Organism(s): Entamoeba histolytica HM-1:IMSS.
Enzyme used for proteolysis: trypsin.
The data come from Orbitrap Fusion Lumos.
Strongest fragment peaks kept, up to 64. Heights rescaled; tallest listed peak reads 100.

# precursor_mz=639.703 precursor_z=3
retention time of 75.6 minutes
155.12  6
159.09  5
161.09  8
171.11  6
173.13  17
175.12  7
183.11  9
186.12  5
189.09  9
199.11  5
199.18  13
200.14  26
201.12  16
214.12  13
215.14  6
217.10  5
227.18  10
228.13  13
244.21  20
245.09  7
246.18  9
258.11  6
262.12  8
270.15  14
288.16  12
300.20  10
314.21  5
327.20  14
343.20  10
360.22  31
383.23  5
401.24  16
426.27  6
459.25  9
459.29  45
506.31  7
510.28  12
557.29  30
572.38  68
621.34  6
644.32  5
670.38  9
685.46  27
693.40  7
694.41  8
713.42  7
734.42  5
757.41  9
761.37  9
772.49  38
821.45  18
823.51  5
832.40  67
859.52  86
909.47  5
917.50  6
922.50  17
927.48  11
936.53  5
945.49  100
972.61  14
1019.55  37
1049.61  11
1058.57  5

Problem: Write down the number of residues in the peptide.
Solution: Its length is 18 residues.

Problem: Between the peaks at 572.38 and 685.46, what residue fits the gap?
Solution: The residue matching the gap of 113.08 is leucine or isoleucine (L/I), residue mass 113.08.

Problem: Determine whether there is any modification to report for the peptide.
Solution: No modification to report.

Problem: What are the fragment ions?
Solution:
161.09 → a2
173.13 → SL-28 internal
183.11 → SL-18 internal
186.12 → VN-28 internal
189.09 → b2
199.18 → LI-28 internal
201.12 → SL internal
214.12 → VN internal
227.18 → LI internal
246.18 → y2
258.11 → b3-18
270.15 → SSL-18 internal
288.16 → SSL internal
314.21 → LIS internal
327.20 → IVN internal
343.20 → y3-17
360.22 → y3
401.24 → LISS internal
426.27 → IVNV internal
459.29 → y4
572.38 → y5
685.46 → y6
761.37 → b7
772.49 → y7
832.40 → b8
859.52 → y8
917.50 → a9
927.48 → b9-18
945.49 → b9
972.61 → y9
1058.57 → b10

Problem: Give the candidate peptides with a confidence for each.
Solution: {"TSSLKEDALISSIIVNVK": 0.99}

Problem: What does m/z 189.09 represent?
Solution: That's b2 at m/z 189.09, in other words the first 2 residues (TS), charge 1+.

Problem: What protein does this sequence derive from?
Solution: WD domain containing protein (EHI_148480, C4LT18), residues 237 to 254.

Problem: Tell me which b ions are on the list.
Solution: b2, b7, b8, b9 and b10.

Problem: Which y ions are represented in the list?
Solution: y2, y3, y4, y5, y6, y7, y8 and y9.